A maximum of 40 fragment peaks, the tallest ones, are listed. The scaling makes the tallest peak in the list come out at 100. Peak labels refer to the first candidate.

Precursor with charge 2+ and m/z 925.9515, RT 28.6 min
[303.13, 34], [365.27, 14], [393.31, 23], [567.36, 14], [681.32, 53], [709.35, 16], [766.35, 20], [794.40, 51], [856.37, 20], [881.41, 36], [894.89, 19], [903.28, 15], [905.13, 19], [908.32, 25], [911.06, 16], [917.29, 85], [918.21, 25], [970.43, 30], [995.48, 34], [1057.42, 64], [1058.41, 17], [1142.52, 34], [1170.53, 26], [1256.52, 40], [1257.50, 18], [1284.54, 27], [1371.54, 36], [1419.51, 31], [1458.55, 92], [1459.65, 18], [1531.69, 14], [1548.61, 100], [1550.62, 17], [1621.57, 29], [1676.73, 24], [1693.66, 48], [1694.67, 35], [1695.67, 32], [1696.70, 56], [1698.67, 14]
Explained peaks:
y2 303.13
y5 709.35
y6 856.37
y7 970.43
y8 1057.42
y9 1170.53
y10 1284.54
y11 1371.54
y12 1458.55
b1 393.31
b3 567.36
b4 681.32
b5 794.40
b6 881.41
b7 995.48
b8 1142.52
b9 1256.52
b10 1419.51
b11 1548.61
b12 1676.73
b11-NH3 1531.69
a1 365.27
a5 766.35
p-H2O++ 917.29
y8 M+1 1058.41
b9 M+1 1257.50
y12 M+1 1459.65
Match: (+229.16)-YSSNLSNFNYEQR
Confidence: 99%
Mods: a TMT 6/10/11-plex tag on the N-terminus | Chemical formula: C78[13C]4H120N21[15N]O27 | Matched intensity: 74% | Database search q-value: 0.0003 | Taxon: Mus musculus | Measured neutral mass: 1849.888 Da | Residues whose order the peaks leave open: none

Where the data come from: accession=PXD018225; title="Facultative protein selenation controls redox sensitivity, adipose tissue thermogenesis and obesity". Taxonomy: Mus musculus. Enzyme: trypsin. The peptide ions were fragmented by CID; the mass spectrometer was LTQ Orbitrap Velos. Fragments were measured at unit resolution, so match them within 0.5 m/z.